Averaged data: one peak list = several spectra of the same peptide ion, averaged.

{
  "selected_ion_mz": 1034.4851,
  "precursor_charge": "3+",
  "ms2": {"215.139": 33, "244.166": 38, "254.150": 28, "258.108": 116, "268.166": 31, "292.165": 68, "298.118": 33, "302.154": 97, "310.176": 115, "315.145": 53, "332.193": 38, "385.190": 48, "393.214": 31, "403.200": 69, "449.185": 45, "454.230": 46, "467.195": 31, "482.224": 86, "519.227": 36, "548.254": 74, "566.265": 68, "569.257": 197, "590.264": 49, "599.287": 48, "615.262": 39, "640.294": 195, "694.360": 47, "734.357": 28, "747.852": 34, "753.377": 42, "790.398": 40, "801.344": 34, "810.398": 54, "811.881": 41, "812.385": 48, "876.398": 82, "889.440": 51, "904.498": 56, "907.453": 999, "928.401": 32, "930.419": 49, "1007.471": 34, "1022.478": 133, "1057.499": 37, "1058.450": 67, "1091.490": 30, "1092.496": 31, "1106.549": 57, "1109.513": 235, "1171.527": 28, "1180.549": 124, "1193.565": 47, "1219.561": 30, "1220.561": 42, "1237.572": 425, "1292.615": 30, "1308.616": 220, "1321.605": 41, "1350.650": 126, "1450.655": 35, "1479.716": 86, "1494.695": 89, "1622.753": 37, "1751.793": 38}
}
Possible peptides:
* MAVTYKPLSDSDWQELGASDPGLASGDYK, probability 0.99
Mods: none
Formula: C136H205N33O48S
Calculated mass: 3100.4335 Da
Protein match: Outer membrane protein assembly factor BamC (bamC, P0A903)
Species: Escherichia coli
Residues whose order the peaks leave open: M1-V3, P7-L8, S9-D10, S11-D12, G26-D27, Y28-K29
Annotated peaks: internal-QE (258.108); internal-PGL (268.166); y2-H2O (292.165); b3 (302.154); y2 (310.176); internal-WQ (315.145); b4-H2O (385.190); internal-TYK (393.214); b4 (403.200); y9++ (454.230); y4 (482.224); b5-H2O (548.254); b5 (566.265); y5 (569.257); internal-PLSDSD (615.262); y6 (640.294); b6 (694.360); b13++ (747.852); y7 (753.377); y8 (810.398); b14++ (811.881); b14++ isotope (812.385); b15++ (876.398); y9-H2O (889.440); b8 (904.498); y9 (907.453); y10 (1022.478); b10 (1106.549); y11 (1109.513); y12 (1180.549); y13-H2O (1219.561); y13-H2O isotope (1220.561); y13 (1237.572); b12 (1308.616); y14 (1350.650); b13 (1494.695); b14 (1622.753); b15 (1751.793)

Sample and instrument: The sample was taken from Escherichia coli. Fragmentation mode: HCD.